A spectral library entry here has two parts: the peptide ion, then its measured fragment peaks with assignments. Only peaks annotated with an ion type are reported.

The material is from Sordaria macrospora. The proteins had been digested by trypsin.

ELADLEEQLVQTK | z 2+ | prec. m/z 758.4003
pic 129.103 intensité 6 (y1-H2O)
pic 147.113 intensité 9 (y1)
pic 187.071 intensité 15 (internal AD)
pic 201.124 intensité 9 (internal DL-CO)
pic 215.139 intensité 100 (a2)
pic 225.123 intensité 17 (b2-H2O)
pic 229.118 intensité 5 (internal DL)
pic 230.151 intensité 3 (y2-H2O)
pic 243.134 intensité 49 (b2)
pic 248.161 intensité 28 (y2)
pic 259.094 intensité 5 (internal EE)
pic 296.160 intensité 18 (b3-H2O)
pic 300.155 intensité 10 (internal LAD)
pic 314.172 intensité 6 (b3)
pic 353.182 intensité 6 (internal EQL-H2O)
pic 358.163 intensité 8 (internal DLE)
pic 358.209 intensité 21 (y3-H2O)
pic 359.193 intensité 29 (y3-NH3)
pic 369.141 intensité 4 (internal EEQ-H2O)
pic 371.192 intensité 3 (internal EQL)
pic 372.177 intensité 4 (internal LEE)
pic 376.220 intensité 38 (y3)
pic 387.150 intensité 6 (internal EEQ)
pic 411.187 intensité 50 (b4-H2O)
pic 429.198 intensité 18 (b4)
pic 475.287 intensité 41 (y4)
pic 500.233 intensité 10 (internal LEEQ)
pic 524.272 intensité 11 (b5-H2O)
pic 542.281 intensité 4 (b5)
pic 588.372 intensité 24 (y5)
pic 653.314 intensité 10 (b6-H2O)
pic 671.324 intensité 3 (b6)
pic 699.402 intensité 15 (y6-NH3)
pic 716.431 intensité 22 (y6)
pic 782.363 intensité 4 (b7-H2O)
pic 827.453 intensité 11 (y7-H2O)
pic 845.471 intensité 61 (y7)
pic 928.417 intensité 3 (b8)
pic 956.503 intensité 13 (y8-H2O)
pic 957.482 intensité 6 (y8-NH3)
pic 974.520 intensité 89 (y8)
pic 1023.496 intensité 4 (b9-H2O)
pic 1041.512 intensité 3 (b9)
pic 1087.604 intensité 36 (y9)
pic 1184.623 intensité 4 (y10-H2O)
pic 1202.624 intensité 49 (y10)
pic 1273.667 intensité 51 (y11)
Estimated probability: 99%

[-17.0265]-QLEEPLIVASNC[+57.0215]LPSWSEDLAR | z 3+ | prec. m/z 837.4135
pic 175.117 intensité 1 (y1)
pic 183.149 intensité 6 (internal PL-CO)
pic 185.091 intensité 1 (internal PS)
pic 197.128 intensité 4 (a2)
pic 211.144 intensité 6 (internal PL)
pic 225.123 intensité 5 (b2)
pic 241.082 intensité 7 (internal EE-H2O)
pic 259.092 intensité 10 (internal EE)
pic 324.227 intensité 6 (internal PLI)
pic 326.171 intensité 1 (a3)
pic 338.134 intensité 1 (internal EEP-H2O)
pic 354.166 intensité 9 (b3)
pic 356.147 intensité 4 (internal EEP)
pic 359.239 intensité 4 (y3)
pic 423.294 intensité 3 (internal PLIV)
pic 474.268 intensité 1 (y4)
pic 483.204 intensité 4 (b4)
pic 494.334 intensité 2 (internal PLIVA)
pic 580.261 intensité 8 (b5)
pic 603.307 intensité 1 (y5)
pic 665.345 intensité 3 (a6)
pic 690.343 intensité 9 (y6)
pic 693.347 intensité 11 (b6)
pic 806.429 intensité 6 (b7)
pic 876.427 intensité 5 (y7)
pic 905.493 intensité 1 (b8)
pic 963.456 intensité 5 (y8)
pic 1042.485 intensité 3 (y9-H2O)
pic 1060.507 intensité 100 (y9)
pic 1173.598 intensité 4 (y10)
pic 1333.610 intensité 1 (y11)
pic 1534.690 intensité 3 (y13)
pic 1605.710 intensité 2 (y14)
Estimated probability: 99%

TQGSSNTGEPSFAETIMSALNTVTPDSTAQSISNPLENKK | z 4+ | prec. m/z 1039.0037
pic 389.250 intensité 7 (y3)
pic 403.198 intensité 5 (internal PSFA)
pic 416.213 intensité 5 (internal NTVT)
pic 532.241 intensité 16 (internal PSFAE)
pic 575.240 intensité 4 (b6)
pic 600.264 intensité 4 (internal PDSTAQ)
pic 633.286 intensité 16 (internal PSFAET)
pic 676.297 intensité 5 (b7)
pic 728.441 intensité 22 (y6)
pic 842.475 intensité 9 (y7)
pic 844.342 intensité 15 (b9-H2O)
pic 845.334 intensité 24 (b9-NH3)
pic 862.354 intensité 53 (b9)
pic 929.509 intensité 24 (y8)
pic 965.009 intensité 6 (y18^2+)
pic 1028.429 intensité 3 (b11-H2O)
pic 1042.572 intensité 4 (y9)
pic 1046.438 intensité 4 (b11)
pic 1072.547 intensité 15 (y20^2+)
pic 1120.586 intensité 6 (y21-NH3^2+)
pic 1129.083 intensité 5 (y21^2+)
pic 1129.606 intensité 25 (y10)
pic 1175.490 intensité 5 (b12-H2O)
pic 1193.509 intensité 16 (b12)
pic 1240.647 intensité 4 (y11-NH3)
pic 1257.664 intensité 8 (y11)
pic 1264.547 intensité 6 (b13)
pic 1328.712 intensité 4 (y12)
pic 1393.570 intensité 5 (b14)
pic 1476.623 intensité 43 (b15-H2O)
pic 1494.646 intensité 7 (b15)
pic 1495.639 intensité 7 (b15 isotope)
pic 1516.802 intensité 11 (y14)
pic 1589.701 intensité 25 (b16-H2O)
pic 1711.838 intensité 5 (y16-NH3)
pic 1728.874 intensité 100 (y16)
pic 1829.922 intensité 39 (y17)
pic 1928.987 intensité 19 (y18)
pic 2030.035 intensité 20 (y19)
pic 2127.073 intensité 14 (y20-NH3)
pic 2240.125 intensité 7 (y21-NH3)
pic 2398.215 intensité 15 (y23-NH3)
pic 2415.239 intensité 21 (y23)
pic 2546.269 intensité 38 (y24)
Estimated probability: 99%

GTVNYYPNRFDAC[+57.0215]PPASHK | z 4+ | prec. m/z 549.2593
pic 159.076 intensité 13 (b2)
pic 240.133 intensité 17 (b3-H2O)
pic 266.161 intensité 6 (y2-H2O)
pic 284.171 intensité 10 (y2)
pic 371.203 intensité 9 (y3)
pic 377.182 intensité 7 (internal VNY)
pic 441.174 intensité 29 (internal NYY)
pic 521.284 intensité 8 (y5-H2O)
pic 539.294 intensité 45 (y5)
pic 618.335 intensité 18 (y6-H2O)
pic 630.297 intensité 19 (internal PNRFD)
pic 636.346 intensité 100 (y6)
pic 701.336 intensité 13 (internal PNRFDA)
pic 748.855 intensité 58 (y13^2+)
pic 867.418 intensité 6 (y8)
pic 1399.651 intensité 8 (y12)
pic 1478.693 intensité 14 (y13-H2O)
pic 1642.740 intensité 7 (y14-NH3)
pic 1659.762 intensité 37 (y14)
Estimated probability: 99%

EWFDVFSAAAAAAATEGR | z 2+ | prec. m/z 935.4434
pic 159.091 intensité 6 (Imm-W)
pic 175.119 intensité 4 (y1)
pic 232.140 intensité 12 (y2)
pic 235.108 intensité 3 (internal FS)
pic 263.103 intensité 17 (internal FD)
pic 288.134 intensité 18 (a2)
pic 298.118 intensité 28 (b2-H2O)
pic 316.129 intensité 20 (b2)
pic 361.183 intensité 3 (y3)
pic 362.173 intensité 8 (internal FDV)
pic 445.186 intensité 15 (b3-H2O)
pic 449.178 intensité 11 (internal WFD)
pic 462.229 intensité 7 (y4)
pic 533.273 intensité 13 (y5)
pic 548.247 intensité 3 (internal WFDV)
pic 560.212 intensité 32 (b4-H2O)
pic 578.223 intensité 13 (b4)
pic 604.308 intensité 19 (y6)
pic 649.294 intensité 9 (a5)
pic 659.280 intensité 11 (b5-H2O)
pic 675.343 intensité 28 (y7)
pic 677.293 intensité 10 (b5)
pic 746.378 intensité 40 (y8)
pic 806.347 intensité 2 (b6-H2O)
pic 817.416 intensité 48 (y9)
pic 888.453 intensité 70 (y10)
pic 959.487 intensité 43 (y11)
pic 1046.520 intensité 87 (y12)
pic 1176.570 intensité 6 (y13-NH3)
pic 1193.588 intensité 100 (y13)
pic 1292.656 intensité 16 (y14)
pic 1407.691 intensité 8 (y15)
Estimated probability: 99%